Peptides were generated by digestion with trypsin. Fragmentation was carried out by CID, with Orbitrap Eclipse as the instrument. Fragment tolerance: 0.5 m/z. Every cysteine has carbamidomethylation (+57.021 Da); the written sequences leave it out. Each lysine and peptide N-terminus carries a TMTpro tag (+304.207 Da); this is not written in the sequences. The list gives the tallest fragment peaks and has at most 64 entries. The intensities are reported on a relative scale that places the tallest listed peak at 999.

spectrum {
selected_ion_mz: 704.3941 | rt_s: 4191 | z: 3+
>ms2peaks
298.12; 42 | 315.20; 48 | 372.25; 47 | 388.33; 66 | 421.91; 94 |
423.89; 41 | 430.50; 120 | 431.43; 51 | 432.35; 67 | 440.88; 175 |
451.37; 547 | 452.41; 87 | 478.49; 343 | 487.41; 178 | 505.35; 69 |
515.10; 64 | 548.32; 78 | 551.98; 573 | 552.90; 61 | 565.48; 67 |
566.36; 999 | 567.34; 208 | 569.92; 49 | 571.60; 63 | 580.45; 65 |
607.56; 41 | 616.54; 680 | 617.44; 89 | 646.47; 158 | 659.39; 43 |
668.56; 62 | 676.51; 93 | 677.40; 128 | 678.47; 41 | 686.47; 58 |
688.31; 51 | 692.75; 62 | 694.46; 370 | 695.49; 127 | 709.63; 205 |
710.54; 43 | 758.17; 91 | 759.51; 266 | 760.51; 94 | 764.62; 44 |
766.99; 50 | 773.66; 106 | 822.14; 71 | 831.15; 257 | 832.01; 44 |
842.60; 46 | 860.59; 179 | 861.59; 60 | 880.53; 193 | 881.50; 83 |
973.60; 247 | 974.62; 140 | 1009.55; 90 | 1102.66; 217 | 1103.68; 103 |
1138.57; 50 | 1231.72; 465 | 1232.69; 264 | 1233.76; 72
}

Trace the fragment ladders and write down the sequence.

The 3+ precursor at m/z 704.3941 corresponds to a neutral mass of 2110.160 Da.

y ions, from the C-terminus, starting at water plus a proton (19.018):
y1 451.37: +432.35 = K(+304.21)
y2 566.36: +114.99 = D
y3 694.46: +128.10 = Q
y4 880.53: +186.07 = W
y5 1009.55: +129.02 = E
y6 1138.57: +129.02 = E
Delta (MH+ - last y): 972.60 = a stretch of undetermined residues

The b-ion series, read from the N-terminus, with a start of 1.007 (one proton):
b 646.47: +645.46 = a stretch of undetermined residues
b 759.51: +113.04 = L/I
b 860.59: +101.08 = T
b 973.60: +113.01 = L/I
b 1102.66: +129.06 = E
b 1231.72: +129.06 = E

These steps get as far as <645.46>LTLEEWQDK, leaving the gaps open. Read L as L or I.

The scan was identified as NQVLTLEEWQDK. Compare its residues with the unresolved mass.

645.46: (tmtpro)-NQV, 645.377 by calculation
Peptide mass: 2110.156 Da (calculated).

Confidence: 0.99
Peak identities: y4(2+) at 440.88, y1 at 451.37, y1 M+1 at 452.41, b6-H2O(2+) at 478.49, b6(2+) at 487.41, y5(2+) at 505.35, y2-H2O at 548.32, b7(2+) at 551.98, y2 at 566.36, y2 M+1 at 567.34, y6(2+) at 569.92, b8-H2O(2+) at 607.56, b8(2+) at 616.54, b3 at 646.47, y3 at 694.46, y3 M+1 at 695.49, b9(2+) at 709.63, b4 at 759.51, b4 M+1 at 760.51, b10-H2O(2+) at 764.62, b10(2+) at 773.66, b11-H2O(2+) at 822.14, b11(2+) at 831.15, b5-H2O at 842.60, b5 at 860.59, b5 M+1 at 861.59, y4 at 880.53, y4 M+1 at 881.50, b6 at 973.60, b6 M+1 at 974.62, y5 at 1009.55, b7 at 1102.66, b7 M+1 at 1103.68, y6 at 1138.57, b8 at 1231.72, b8 M+1 at 1232.69